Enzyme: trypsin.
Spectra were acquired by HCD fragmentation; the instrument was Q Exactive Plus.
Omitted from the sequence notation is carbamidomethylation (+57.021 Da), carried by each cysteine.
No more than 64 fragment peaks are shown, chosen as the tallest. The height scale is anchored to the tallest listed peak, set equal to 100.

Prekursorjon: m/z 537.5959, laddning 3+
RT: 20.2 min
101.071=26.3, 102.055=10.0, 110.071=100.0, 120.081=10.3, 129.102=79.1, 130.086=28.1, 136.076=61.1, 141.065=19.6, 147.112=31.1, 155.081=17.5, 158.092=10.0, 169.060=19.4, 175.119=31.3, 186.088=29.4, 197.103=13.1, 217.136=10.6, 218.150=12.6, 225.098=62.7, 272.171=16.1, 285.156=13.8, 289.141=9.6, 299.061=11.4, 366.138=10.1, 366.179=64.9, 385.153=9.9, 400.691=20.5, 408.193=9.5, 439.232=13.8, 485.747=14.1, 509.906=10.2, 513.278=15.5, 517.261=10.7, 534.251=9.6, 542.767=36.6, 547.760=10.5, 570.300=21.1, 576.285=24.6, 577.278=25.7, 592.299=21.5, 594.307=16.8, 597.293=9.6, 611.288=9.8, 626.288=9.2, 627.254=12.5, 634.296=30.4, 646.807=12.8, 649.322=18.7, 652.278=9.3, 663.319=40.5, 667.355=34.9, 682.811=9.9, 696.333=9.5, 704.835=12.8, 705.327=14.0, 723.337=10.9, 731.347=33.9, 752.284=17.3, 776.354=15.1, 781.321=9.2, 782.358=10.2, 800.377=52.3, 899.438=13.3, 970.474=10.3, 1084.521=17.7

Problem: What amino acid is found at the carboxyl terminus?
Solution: Arginine (R).

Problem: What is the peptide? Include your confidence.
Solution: ANQNVNAVHSHYTR [99%]

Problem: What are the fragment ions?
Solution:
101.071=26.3 [imm Q], 102.055=10.0 [?], 110.071=100.0 [imm H], 120.081=10.3 [?], 129.102=79.1 [?], 130.086=28.1 [?], 136.076=61.1 [imm Y], 141.065=19.6 [?], 147.112=31.1 [?], 155.081=17.5 [?], 158.092=10.0 [a2], 169.060=19.4 [b2-NH3], 175.119=31.3 [y1], 186.088=29.4 [b2], 197.103=13.1 [internal HS-CO], 217.136=10.6 [?], 218.150=12.6 [?], 225.098=62.7 [internal HS], 272.171=16.1 [?], 285.156=13.8 [internal VNA], 289.141=9.6 [?], 299.061=11.4 [?], 366.138=10.1 [?], 366.179=64.9 [?], 385.153=9.9 [?], 400.691=20.5 [y6^2], 408.193=9.5 [?], 439.232=13.8 [y3], 485.747=14.1 [y8^2], 509.906=10.2 [?], 513.278=15.5 [?], 517.261=10.7 [?], 534.251=9.6 [y9-NH3^2], 542.767=36.6 [y9^2], 547.760=10.5 [?], 570.300=21.1 [?], 576.285=24.6 [y4], 577.278=25.7 [?], 592.299=21.5 [y10^2], 594.307=16.8 [?], 597.293=9.6 [?], 611.288=9.8 [?], 626.288=9.2 [?], 627.254=12.5 [?], 634.296=30.4 [?], 646.807=12.8 [?], 649.322=18.7 [y11^2], 652.278=9.3 [?], 663.319=40.5 [y5], 667.355=34.9 [?], 682.811=9.9 [?], 696.333=9.5 [?], 704.835=12.8 [y12-NH3^2], 705.327=14.0 [?], 723.337=10.9 [?], 731.347=33.9 [?], 752.284=17.3 [?], 776.354=15.1 [?], 781.321=9.2 [?], 782.358=10.2 [y6-H2O], 800.377=52.3 [y6], 899.438=13.3 [y7], 970.474=10.3 [y8], 1084.521=17.7 [y9]

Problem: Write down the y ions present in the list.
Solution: y1, y3, y4, y5, y6, y7, y8, y9, y10 and y11.

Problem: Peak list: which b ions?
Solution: b2.

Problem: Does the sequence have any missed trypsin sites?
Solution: No missed cleavages.